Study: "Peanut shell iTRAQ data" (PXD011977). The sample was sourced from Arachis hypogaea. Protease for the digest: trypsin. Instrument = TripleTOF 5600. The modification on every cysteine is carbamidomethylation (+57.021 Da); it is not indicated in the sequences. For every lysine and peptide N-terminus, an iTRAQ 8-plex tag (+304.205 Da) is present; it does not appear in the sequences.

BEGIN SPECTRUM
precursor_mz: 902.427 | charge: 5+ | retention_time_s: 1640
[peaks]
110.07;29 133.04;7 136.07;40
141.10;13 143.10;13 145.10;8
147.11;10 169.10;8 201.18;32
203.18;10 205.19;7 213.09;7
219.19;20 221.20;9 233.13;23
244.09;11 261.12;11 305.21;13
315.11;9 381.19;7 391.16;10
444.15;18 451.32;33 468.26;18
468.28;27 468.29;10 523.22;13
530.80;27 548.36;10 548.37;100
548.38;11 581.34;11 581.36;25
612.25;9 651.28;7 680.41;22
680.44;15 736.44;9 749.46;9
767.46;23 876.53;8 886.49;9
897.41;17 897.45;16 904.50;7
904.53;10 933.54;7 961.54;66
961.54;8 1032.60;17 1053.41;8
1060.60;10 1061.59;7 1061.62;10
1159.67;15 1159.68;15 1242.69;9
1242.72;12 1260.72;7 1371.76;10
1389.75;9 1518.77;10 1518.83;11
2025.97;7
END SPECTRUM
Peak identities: {"451.32": "y1", "548.37": "y2", "736.44": "y4", "468.28": "b1", "581.36": "b2", "680.44": "b3", "767.46": "b4", "904.53": "b5", "961.54": "b6", "1060.60": "b7", "530.80": "b7^2+", "1159.68": "b8", "1260.72": "b9", "1389.75": "b10", "1518.83": "b11", "897.45": "b13^2+", "749.46": "b4-18", "886.49": "b5-18", "1242.72": "b9-18", "1371.76": "b10-18", "876.53": "a5", "933.54": "a6", "169.10": "PA internal", "213.09": "DP internal", "233.13": "PY-28 internal", "244.09": "DQ internal", "261.12": "PY internal", "315.11": "PGC internal", "381.19": "VSHG internal", "391.16": "FDQ internal", "444.15": "PGCE internal", "523.22": "DPYF internal", "651.28": "PYFDQ internal", "110.07": "H immonium", "136.07": "Y immonium"}
Best match: YLVSHGVVTEECDPYFDQIGCSHPGCEPAYSTPK - 0.90
Calculated mass: 4507.1020 Da
Bonds covered: 15 of 33
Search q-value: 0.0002
Observed mass: 4507.099 Da